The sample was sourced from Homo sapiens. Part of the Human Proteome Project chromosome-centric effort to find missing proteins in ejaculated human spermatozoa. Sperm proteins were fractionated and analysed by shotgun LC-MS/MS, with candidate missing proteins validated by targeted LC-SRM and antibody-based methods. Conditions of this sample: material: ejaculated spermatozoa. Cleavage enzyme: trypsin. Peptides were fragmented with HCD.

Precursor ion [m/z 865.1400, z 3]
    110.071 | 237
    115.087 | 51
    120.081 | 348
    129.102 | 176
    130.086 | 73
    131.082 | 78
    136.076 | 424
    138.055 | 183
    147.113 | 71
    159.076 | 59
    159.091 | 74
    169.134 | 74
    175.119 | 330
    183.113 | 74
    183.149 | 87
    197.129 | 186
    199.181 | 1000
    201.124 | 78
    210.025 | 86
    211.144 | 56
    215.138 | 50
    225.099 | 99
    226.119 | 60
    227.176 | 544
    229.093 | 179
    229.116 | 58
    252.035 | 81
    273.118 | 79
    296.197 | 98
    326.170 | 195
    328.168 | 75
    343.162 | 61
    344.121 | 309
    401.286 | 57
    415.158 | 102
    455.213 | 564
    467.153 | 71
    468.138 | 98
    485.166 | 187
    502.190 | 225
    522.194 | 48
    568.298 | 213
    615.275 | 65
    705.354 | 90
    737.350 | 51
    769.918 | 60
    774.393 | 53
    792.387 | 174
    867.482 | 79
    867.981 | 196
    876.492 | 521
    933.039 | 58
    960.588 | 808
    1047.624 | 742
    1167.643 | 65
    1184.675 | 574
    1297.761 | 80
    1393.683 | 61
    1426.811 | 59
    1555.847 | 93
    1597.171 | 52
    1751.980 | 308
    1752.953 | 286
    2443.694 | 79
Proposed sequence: ILSANNDIPVEEIHSPFTTILLR with an M+1 precursor 85%
Modified residues: none
Monoisotopic mass: 2591.3959 Da
Explained intensity: 76%
Bonds covered: 11 of 22
Measured neutral mass: 2592.398 Da (M+1 peak)
Order taken from the database: S3-D7, P9-V10, P16-I20
What each peak is: 175.119 is y1, 401.286 is y3, 960.588 is y8, 1047.624 is y9, 1184.675 is y10, 1297.761 is y11, 1426.811 is y12, 1555.847 is y13, 1751.980 is y15, 876.492 is y15 2+, 933.039 is y16 2+, 227.176 is b2, 1167.643 is y10-NH3, 769.918 is y13-NH3 2+, 867.482 is y15-H2O 2+, 867.981 is y15-NH3 2+, 296.197 is b3-H2O, 199.181 is a2, 131.082 is int(SA-CO), 159.076 is int(SA), 169.134 is int(PV-CO), 183.113 is int(LS-H2O), 183.149 is int(IP-CO), 197.129 is int(PV), 201.124 is int(LS), 211.144 is int(IP), 215.138 is int(TI), 225.099 is int(HS), 229.093 is int(NN), 229.116 is int(DI), 273.118 is int(SAN), 326.170 is int(DIP), 343.162 is int(NDI), 344.121 is int(NND), 415.158 is int(ANND), 455.213 is int(PVEE), 568.298 is int(PVEEI), 705.354 is int(PVEEIH), 110.071 is immonium H, 120.081 is immonium F